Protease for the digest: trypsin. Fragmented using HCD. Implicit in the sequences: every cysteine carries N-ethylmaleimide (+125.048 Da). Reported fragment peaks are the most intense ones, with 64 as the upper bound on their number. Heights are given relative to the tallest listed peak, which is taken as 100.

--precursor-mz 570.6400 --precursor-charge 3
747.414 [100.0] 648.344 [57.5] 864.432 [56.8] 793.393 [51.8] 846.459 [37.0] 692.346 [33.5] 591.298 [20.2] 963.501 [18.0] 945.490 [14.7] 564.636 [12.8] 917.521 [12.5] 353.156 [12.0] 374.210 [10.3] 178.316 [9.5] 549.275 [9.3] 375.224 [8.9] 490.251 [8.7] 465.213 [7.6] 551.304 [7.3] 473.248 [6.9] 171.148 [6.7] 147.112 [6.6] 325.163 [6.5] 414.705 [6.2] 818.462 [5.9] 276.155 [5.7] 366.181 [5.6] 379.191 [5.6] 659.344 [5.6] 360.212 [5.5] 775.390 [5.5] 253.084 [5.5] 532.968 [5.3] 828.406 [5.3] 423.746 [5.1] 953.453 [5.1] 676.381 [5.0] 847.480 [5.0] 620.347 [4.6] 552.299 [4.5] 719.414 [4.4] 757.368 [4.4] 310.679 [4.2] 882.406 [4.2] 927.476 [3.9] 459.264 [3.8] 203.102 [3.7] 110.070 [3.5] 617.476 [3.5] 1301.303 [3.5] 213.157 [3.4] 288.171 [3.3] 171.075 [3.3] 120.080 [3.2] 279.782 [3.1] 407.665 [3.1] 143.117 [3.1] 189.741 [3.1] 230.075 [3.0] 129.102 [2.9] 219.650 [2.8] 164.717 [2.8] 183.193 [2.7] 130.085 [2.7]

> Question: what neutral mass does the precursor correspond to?
Take the m/z, subtract 1.00728, multiply what remains by 3, and you get 1708.898 Da.

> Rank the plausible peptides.
ASGHPVVVVATTTDVEK [99%]

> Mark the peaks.
110.07 (imm H), 129.10 (y1-H2O), 130.09 (y1-NH3), 147.11 (y1), 203.10 (int. TT), 276.16 (y2), 325.16 (a4), 353.16 (b4), 374.21 (b8^2), 375.22 (y3), 423.75 (b9^2), 459.26 (b10^2), 473.25 (y9-H2O^2), 490.25 (y4), 549.28 (b6), 551.30 (b12-H2O^2), 564.64 (precursor-H2O^3), 591.30 (y5), 620.35 (a7), 648.34 (b7), 659.34 (b14-H2O^2), 692.35 (y6), 747.41 (b8), 775.39 (y7-H2O), 793.39 (y7), 864.43 (y8), 917.52 (b10), 945.49 (y9-H2O), 963.50 (y9)

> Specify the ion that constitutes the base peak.
The peak at m/z 747.414 belongs to b8, i.e. the first 8 residues (ASGHPVVV), charge 1+.

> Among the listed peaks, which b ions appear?
b4, b6, b7, b8, b9 and b10.